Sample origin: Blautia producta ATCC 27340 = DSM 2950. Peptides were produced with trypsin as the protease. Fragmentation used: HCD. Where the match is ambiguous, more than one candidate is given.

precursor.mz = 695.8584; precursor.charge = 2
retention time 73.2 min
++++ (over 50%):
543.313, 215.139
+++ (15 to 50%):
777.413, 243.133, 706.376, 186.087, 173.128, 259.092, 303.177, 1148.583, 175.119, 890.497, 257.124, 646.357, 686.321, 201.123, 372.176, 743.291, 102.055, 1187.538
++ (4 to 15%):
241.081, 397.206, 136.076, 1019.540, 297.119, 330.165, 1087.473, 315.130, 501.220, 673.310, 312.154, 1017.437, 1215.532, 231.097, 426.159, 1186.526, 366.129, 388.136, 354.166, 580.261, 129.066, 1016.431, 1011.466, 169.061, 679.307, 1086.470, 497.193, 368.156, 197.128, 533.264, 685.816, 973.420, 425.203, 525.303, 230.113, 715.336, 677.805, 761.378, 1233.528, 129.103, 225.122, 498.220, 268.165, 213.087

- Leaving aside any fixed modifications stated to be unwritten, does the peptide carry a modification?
  Yes, the peptide is modified: deamidation on Q2.

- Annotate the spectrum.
  543.313 (y5); 215.139 (a2); 777.413 (y7); 243.133 (b2); 706.376 (y6); 259.092 (internal Q(+0.98)E); 1148.583 (y10); 890.497 (y8); 372.176 (b3); 102.055 (imm(E)); 241.081 (internal Q(+0.98)E-H2O); 397.206 (internal PGLE); 136.076 (imm(Y)); 1019.540 (y9); 501.220 (b4); 231.097 (internal Q(+0.98)E-CO); 388.136 (internal Q(+0.98)EE); 354.166 (b3-H2O); 525.303 (y5-H2O); 129.103 (y1-H2O); 225.122 (b2-H2O); 268.165 (internal PGL)

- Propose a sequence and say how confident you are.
  LQ(+0.98)EEIAYPGLEK [98%]

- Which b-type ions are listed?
  b2, b3 and b4.

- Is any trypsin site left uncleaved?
  Count: 0.

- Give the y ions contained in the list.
  y5, y6, y7, y8, y9 and y10.